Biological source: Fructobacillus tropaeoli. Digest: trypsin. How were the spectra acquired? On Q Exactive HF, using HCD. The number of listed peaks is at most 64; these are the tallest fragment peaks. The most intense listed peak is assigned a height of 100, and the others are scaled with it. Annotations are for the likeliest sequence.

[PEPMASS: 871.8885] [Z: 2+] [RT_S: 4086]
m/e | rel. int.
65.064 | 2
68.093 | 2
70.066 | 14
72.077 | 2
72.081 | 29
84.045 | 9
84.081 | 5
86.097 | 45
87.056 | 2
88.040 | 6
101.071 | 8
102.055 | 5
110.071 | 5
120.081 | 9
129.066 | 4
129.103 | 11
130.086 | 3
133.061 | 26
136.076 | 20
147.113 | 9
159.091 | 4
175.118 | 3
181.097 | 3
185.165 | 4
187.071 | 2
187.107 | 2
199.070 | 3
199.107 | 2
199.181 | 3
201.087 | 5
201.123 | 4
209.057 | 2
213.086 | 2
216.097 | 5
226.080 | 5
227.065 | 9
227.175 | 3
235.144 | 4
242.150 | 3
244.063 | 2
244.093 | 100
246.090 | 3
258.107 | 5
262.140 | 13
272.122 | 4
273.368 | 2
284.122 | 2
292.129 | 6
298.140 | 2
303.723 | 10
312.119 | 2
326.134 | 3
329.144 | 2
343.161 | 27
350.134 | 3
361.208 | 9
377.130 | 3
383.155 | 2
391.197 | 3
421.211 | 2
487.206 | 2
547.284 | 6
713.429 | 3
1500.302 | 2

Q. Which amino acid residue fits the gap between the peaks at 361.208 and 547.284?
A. The gap comes to 186.076. The residue that fits is tryptophan (W), residue mass 186.079.

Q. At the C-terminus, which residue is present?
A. K (lysine).

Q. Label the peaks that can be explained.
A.
147.113 → y1
262.140 → y2
361.208 → y3
547.284 → y4
244.093 → b2
343.161 → b3
129.103 → y1-H2O
130.086 → y1-NH3
226.080 → b2-H2O
227.065 → b2-NH3
326.134 → b3-NH3
88.040 → a1
216.097 → a2
246.090 → int. MN
292.129 → int. YQ
377.130 → int. MMN
391.197 → int. QVY
487.206 → int. NWW
72.081 → imm. V
84.045 → imm. Q-NH3
84.081 → imm. K-NH3
87.056 → imm. N
101.071 → imm. Q
136.076 → imm. Y
159.091 → imm. W

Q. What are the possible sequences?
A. DQVYQMMNWWVDK [99%]

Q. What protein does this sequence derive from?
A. Glycosidase/amylase (Phosphorylase) (AmyA) (R53137_KAKDMLNK_00062, A0ABM9MM77), residues 182 to 194.

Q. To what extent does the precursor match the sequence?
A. From the calculated m/z, 871.8869, an error of +1.8 ppm follows.

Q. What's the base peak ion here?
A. The identity of the m/z 244.093 peak is b2: the first 2 residues (DQ), charge 1+.

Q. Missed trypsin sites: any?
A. No site was missed.